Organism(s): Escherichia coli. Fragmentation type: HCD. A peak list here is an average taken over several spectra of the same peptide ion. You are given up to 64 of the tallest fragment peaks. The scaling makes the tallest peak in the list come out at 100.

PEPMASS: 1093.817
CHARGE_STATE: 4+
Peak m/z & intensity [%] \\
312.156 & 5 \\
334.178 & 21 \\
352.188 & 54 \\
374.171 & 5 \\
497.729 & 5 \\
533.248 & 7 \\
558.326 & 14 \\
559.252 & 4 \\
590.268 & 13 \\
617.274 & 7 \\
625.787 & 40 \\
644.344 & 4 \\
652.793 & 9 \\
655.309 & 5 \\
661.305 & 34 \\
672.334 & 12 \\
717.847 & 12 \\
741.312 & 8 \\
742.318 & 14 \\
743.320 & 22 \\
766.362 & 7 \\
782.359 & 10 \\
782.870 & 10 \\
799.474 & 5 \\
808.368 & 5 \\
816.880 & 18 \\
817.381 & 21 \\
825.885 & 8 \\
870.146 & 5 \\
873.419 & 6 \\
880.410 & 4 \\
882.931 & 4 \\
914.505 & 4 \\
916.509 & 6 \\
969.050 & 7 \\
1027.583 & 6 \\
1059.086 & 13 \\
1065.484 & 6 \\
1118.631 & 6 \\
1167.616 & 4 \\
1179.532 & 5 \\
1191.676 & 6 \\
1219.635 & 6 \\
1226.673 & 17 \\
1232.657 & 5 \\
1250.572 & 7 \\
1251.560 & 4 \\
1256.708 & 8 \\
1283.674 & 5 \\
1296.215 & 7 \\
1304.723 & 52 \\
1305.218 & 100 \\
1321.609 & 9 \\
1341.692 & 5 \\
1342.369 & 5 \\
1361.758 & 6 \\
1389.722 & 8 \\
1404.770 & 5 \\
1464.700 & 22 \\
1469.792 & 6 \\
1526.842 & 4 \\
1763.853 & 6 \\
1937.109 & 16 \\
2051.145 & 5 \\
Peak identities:
y5 558.326
y7 799.474
y8 914.505
y9 1027.583
y11 1256.708
y17 1937.109
y17^2 969.050
y20^2 1118.631
y23^2 1305.218
y24^2 1361.758
y26^2 1469.792
b6 766.362
b7 880.410
b8^2 497.729
b9 1065.484
b9^2 533.248
b10 1179.532
b10^2 590.268
b11 1250.572
b11^2 625.787
b12 1321.609
b12^2 661.305
b13^2 717.847
b14^2 782.359
b15^2 825.885
b16 1763.853
y23-H2O^2 1296.215
b11-NH3^2 617.274
b12-NH3^2 652.793
b15-H2O^2 816.880
b15-NH3^2 817.381
b16-H2O^2 873.419
internal-PEF 374.171
b14^2 M+1 782.870
b11 M+1 1251.560
Suggested sequence: HHQTYVNNANAALESLPEFAN[Deamidated]LPVEELITKLDQLPADKK
Probability: 90%
Mods: deamidation on N21; Elemental formula: C195H307N51O63; Bonds covered: 18 of 38; Organism: Escherichia coli